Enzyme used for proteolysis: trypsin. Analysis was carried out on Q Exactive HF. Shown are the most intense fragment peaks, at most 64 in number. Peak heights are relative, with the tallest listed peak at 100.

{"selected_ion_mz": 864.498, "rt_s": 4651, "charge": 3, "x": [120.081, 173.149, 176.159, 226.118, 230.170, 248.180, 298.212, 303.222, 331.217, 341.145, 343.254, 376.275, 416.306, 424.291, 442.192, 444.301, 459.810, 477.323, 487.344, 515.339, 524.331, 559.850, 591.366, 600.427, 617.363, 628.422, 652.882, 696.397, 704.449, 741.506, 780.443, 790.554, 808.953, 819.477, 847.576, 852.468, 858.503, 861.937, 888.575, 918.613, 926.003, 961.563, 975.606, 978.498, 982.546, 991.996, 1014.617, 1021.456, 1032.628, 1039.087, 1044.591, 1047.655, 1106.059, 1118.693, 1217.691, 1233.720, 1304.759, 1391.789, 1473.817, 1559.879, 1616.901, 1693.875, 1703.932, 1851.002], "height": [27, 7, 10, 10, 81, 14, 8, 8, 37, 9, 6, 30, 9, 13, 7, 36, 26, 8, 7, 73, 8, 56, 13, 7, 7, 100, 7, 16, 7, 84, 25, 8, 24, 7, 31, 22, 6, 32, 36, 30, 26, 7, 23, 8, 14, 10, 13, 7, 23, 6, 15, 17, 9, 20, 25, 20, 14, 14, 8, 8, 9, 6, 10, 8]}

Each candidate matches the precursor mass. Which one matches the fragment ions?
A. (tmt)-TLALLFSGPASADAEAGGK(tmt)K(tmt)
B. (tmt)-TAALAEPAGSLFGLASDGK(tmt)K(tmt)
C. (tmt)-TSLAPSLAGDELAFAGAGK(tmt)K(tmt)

Select A ((tmt)-TLALLFSGPASADAEAGGK(tmt)K(tmt)).

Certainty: almost certain
Peak annotations:
* 376.275 = y1 +K(tmt)
* 790.554 = y3 +GK(tmt)
* 847.576 = y4 +G
* 424.291 = y4++
* 918.613 = y5 +A
* 459.810 = y5++
* 1047.655 = y6 +E
* 524.331 = y6++
* 1118.693 = y7 +A
* 559.850 = y7++
* 1233.720 = y8 +D
* 617.363 = y8++
* 1304.759 = y9 +A
* 652.882 = y9++
* 1391.789 = y10 +S
* 696.397 = y10++
* 1559.879 = y12 +PA
* 780.443 = y12++
* 1616.901 = y13 +G
* 808.953 = y13++
* 1703.932 = y14 +S
* 852.468 = y14++
* 1851.002 = y15 +F
* 926.003 = y15++
* 982.546 = y16++ +L
* 1039.087 = y17++ +L
* 331.217 = b1 +(tmt)-T
* 444.301 = b2 +L
* 515.339 = b3 +A
* 628.422 = b4 +L
* 741.506 = b5 +L
* 888.575 = b6 +F
* 975.606 = b7 +S
* 1032.628 = b8 +G
* 1473.817 = b13
* 1014.617 = b8-H2O
* 303.222 = a1
* 416.306 = a2
* 487.344 = a3
* 600.427 = a4
* 858.503 = precursor-H2O+++
* 226.118 = int GPA
* 298.212 = int LAL
* 442.192 = int PASAD
* 120.081 = immonium F
* 230.170 = whole tag